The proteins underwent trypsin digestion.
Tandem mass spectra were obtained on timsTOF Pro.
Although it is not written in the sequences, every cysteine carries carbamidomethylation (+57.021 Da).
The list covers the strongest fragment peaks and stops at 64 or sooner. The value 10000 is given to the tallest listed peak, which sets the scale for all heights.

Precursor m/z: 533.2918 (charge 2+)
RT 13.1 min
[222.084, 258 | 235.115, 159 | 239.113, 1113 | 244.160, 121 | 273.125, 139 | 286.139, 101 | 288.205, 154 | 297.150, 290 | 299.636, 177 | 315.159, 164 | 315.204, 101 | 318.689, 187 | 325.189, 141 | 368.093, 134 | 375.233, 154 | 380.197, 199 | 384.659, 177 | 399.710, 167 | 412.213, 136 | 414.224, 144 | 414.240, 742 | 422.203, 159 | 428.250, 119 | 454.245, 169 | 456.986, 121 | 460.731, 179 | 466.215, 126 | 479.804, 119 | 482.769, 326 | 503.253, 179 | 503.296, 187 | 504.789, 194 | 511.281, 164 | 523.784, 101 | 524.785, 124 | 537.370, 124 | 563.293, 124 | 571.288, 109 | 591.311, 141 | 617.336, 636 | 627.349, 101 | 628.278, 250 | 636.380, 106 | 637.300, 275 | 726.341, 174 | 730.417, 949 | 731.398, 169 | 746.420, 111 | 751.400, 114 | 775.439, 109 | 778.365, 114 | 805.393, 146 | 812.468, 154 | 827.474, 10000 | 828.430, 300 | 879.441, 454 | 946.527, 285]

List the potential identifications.
THPLNQSLR (high, 99%)

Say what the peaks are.
239.11: b2, 288.21: y2, 325.19: internal-PLN, 375.23: y3, 414.24: y7^2, 482.77: y8^2, 503.30: y4, 524.79: parent-NH3^2, 563.29: b5, 617.34: y5, 730.42: y6, 827.47: y7, 946.53: y8-H2O